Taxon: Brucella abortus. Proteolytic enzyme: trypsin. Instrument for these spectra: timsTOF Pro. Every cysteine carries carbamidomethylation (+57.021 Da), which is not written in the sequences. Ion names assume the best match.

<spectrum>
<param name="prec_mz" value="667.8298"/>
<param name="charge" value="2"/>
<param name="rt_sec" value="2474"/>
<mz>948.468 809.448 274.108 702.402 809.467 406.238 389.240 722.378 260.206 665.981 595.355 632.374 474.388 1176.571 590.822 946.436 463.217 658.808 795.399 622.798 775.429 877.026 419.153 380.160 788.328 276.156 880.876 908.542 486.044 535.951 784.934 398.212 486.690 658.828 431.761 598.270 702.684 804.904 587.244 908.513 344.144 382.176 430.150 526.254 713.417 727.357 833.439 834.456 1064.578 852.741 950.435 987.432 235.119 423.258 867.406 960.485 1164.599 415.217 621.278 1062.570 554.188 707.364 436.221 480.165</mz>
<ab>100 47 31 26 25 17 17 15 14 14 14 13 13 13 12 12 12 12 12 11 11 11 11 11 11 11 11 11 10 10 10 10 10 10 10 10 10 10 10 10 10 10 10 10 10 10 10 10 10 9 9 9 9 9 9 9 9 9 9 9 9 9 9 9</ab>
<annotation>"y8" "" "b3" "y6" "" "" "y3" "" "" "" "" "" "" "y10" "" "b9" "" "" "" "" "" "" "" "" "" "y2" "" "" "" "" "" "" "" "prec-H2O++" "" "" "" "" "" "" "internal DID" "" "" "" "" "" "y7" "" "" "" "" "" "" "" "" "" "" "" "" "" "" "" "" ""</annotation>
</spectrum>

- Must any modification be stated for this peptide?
  None.

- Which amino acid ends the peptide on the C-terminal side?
  Lysine (K).

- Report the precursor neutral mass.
  1333.645 Da; that is (m/z − 1.00728) times 2.

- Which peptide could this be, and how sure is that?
  SADIDMAEILEK - 0.99

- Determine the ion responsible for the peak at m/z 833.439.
  m/z 833.439: y7, the last 7 residues (MAEILEK), charge 1+.

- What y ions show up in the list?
  y2, y3, y6, y7, y8 and y10.

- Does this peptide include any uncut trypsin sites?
  Zero missed sites.

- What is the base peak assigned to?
  m/z 948.468 is y8: the last 8 residues (DMAEILEK), charge 1+.